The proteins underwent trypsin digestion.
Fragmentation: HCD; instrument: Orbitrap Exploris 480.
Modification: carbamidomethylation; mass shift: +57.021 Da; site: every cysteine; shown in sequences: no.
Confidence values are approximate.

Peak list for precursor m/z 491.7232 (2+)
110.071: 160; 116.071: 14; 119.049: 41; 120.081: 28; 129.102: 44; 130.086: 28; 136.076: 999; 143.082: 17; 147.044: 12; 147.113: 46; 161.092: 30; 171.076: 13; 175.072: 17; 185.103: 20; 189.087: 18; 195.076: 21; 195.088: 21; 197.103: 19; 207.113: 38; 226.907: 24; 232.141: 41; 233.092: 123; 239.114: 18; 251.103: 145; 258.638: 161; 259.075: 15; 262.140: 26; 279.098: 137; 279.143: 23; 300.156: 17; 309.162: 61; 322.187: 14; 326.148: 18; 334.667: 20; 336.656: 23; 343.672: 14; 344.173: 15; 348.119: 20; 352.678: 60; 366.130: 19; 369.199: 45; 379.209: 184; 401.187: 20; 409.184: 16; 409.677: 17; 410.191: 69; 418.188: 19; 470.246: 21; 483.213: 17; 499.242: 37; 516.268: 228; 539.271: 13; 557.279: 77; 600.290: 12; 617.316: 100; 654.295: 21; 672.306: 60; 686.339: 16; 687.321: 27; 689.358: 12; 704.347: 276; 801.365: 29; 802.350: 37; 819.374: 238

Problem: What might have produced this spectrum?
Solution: YDSTHGRF
Confidence in the match: 99%

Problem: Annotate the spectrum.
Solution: Imm-H (110.071), Imm-F (120.081), Imm-Y (136.076), internal-ST-CO (161.092), internal-ST-H2O (171.076), internal-ST (189.087), internal-HG (195.088), internal-TH (239.114), a2 (251.103), y4 2+ (258.638), b2 (279.098), y5-H2O 2+ (300.156), y5 2+ (309.162), y2 (322.187), internal-STH (326.148), y6-H2O 2+ (343.672), b3-H2O (348.119), y6 2+ (352.678), b3 (366.130), y3 (379.209), y7-H2O 2+ (401.187), b7 2+ (409.184), y7 2+ (410.191), p-NH3 2+ (483.213), y4-NH3 (499.242), y4 (516.268), y5-NH3 (600.290), y5 (617.316), y6-H2O (686.339), y6-NH3 (687.321), y6 (704.347), y7-H2O (801.365), y7-NH3 (802.350), y7 (819.374)

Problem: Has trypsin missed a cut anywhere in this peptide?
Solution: Missed sites: 1, after R7.

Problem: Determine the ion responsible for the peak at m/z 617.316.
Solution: m/z 617.316 represents y5, namely the last 5 residues (THGRF), charge 1+.